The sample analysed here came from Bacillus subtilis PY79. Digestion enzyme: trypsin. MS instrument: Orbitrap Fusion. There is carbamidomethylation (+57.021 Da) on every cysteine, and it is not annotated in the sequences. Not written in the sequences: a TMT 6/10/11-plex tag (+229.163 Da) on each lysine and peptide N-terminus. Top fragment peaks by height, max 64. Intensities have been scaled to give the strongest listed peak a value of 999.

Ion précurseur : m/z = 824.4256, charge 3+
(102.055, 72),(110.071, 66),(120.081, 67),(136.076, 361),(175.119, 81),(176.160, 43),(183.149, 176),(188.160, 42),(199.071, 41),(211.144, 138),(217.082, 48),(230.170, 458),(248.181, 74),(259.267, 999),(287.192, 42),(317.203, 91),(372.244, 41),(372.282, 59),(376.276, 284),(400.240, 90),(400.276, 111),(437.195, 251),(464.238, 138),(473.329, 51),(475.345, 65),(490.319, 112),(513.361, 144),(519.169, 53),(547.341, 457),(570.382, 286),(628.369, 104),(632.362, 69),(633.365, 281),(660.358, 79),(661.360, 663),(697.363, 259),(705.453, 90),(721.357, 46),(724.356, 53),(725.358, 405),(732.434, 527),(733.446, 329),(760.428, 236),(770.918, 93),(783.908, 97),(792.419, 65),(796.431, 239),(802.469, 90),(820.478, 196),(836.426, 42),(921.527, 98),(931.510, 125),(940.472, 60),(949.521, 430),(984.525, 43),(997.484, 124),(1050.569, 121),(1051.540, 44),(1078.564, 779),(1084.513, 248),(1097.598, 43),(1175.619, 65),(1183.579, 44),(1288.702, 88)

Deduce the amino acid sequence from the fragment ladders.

The uncharged mass of the precursor at m/z 824.4256 (3+) is 2470.255 Da.

Reading from the C-terminal end, the y series starts at water plus a proton (19.018):
y1 376.276: +357.258 = K(+229.16)
y2 490.319: +114.043 = N
y3 547.341: +57.022 = G
y? 997.484: +450.143 = a gap (residues unknown)
y? 1084.513: +87.029 = S
y? 1183.579: +99.066 = V
Final y -> MH+: 1287.68 = a gap (residues unknown)

b ions: N-terminus first, starting mass one proton (1.007):
b1 287.192: +286.185 = G with the terminal +229.16
b2 400.276: +113.084 = L/I
b3 513.361: +113.085 = L/I
b4 570.382: +57.021 = G
b5 733.446: +163.064 = Y
b6 820.478: +87.032 = S
b7 949.521: +129.043 = E
b8 1078.564: +129.043 = E
b9 1175.619: +97.055 = P
b10 1288.702: +113.083 = L/I

Together the steps give GLLGYSEEPLVS(450.143 Da)GNK, with each open stretch written as its mass. L stands for leucine or isoleucine, which have the same mass.

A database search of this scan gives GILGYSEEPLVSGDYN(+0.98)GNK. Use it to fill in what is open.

450.143 Da is GDYN(+0.98), whose residues add up to 450.139.
The whole peptide comes to 2470.263 Da, against 2470.255 measured.

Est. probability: 95%
Identified fragments:
imm(E)	102.055
imm(Y)	136.076
int PL-28	183.149
int SE-18	199.071
int PL	211.144
int SE	217.082
intact tag	230.170
b1	287.192
a2	372.282
y1	376.276
b2	400.276
y2	490.319
b3	513.361
y3	547.341
b4	570.382
y11^2	697.363
a5	705.453
b5	733.446
b6-18	802.469
b6	820.478
a7	921.527
b7-18	931.510
b7	949.521
y7	997.484
a8	1050.569
b8	1078.564
y8	1084.513
b9	1175.619
y9	1183.579
b10	1288.702